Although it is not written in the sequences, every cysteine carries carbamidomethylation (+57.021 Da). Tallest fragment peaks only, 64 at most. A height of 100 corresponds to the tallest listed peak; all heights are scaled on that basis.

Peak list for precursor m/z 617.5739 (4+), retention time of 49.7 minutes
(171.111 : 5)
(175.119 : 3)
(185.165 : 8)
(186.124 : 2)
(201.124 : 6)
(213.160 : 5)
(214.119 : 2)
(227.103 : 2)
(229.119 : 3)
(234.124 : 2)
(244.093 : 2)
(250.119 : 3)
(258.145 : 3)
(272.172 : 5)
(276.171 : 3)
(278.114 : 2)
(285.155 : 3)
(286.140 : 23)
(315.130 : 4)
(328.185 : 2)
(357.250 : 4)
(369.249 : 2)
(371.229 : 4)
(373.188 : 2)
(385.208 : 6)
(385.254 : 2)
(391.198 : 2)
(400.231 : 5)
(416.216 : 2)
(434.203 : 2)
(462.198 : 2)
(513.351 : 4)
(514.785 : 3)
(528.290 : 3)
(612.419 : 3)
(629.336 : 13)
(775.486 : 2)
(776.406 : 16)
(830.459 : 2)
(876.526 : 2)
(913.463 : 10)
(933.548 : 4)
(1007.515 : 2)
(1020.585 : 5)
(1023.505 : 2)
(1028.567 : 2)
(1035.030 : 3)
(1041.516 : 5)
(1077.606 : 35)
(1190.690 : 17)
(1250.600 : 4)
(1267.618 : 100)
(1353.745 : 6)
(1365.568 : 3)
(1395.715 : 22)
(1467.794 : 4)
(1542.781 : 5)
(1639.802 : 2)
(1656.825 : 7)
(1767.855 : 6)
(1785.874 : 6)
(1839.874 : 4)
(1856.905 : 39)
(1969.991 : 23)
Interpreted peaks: 175.119 is y(1), 400.231 is y(4), 528.290 is y(5), 629.336 is y(6), 776.406 is y(7), 913.463 is y(8), 1041.516 is y(9), 1267.618 is y(11), 1395.715 is y(12), 1542.781 is y(13), 1656.825 is y(14), 1785.874 is y(15), 1856.905 is y(16), 1969.991 is y(17), 1035.030 is y(18)++, 171.111 is b(2), 286.140 is b(3), 1023.505 is y(9)-H2O, 1250.600 is y(11)-NH3, 1639.802 is y(14)-NH3, 1767.855 is y(15)-H2O, 1839.874 is y(16)-NH3, 258.145 is a(3), 185.165 is internal IV-CO, 201.124 is internal DI-CO, 213.160 is internal IV, 227.103 is internal PE, 229.119 is internal DI, 244.093 is internal EN, 276.171 is internal FK, 315.130 is internal AEN, 328.185 is internal DIV, 385.208 is internal GDIV, 434.203 is internal FTQG, 462.198 is internal AENF
Peptide: IGDIVIAENFKPEQHFTQGPAR
Confidence: high
Also possible: -
PTMs: none; Calculated monoisotopic mass: 2466.2656 Da; Share of listed intensity explained: 73%; Cleavages seen: 17 of 21; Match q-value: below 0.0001; Source protein: DNA topoisomerase 1 (topA, A0AAE6ISX4); Location: 447-468; Stretches of unproven order: I1-G2, P12-E13, G19-A21
Another precursor seems to contribute: IGNVNYLGSGTYVKIPR (3+), giving 272.172 is y(2), 285.155 is b(3), 385.254 is y(3), 513.351 is y(4), 612.419 is y(5), 775.486 is y(6), 876.526 is y(7), 933.548 is y(8), 1020.585 is y(9), 1077.606 is y(10), 1190.690 is y(11), 1353.745 is y(12), 1467.794 is y(13)

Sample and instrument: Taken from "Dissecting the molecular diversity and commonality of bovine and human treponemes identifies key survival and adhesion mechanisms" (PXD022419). Conditions of this sample: organism: Treponema phagedenis; material: cell pellet. enzyme=trypsin. Instrument for these spectra: Q Exactive.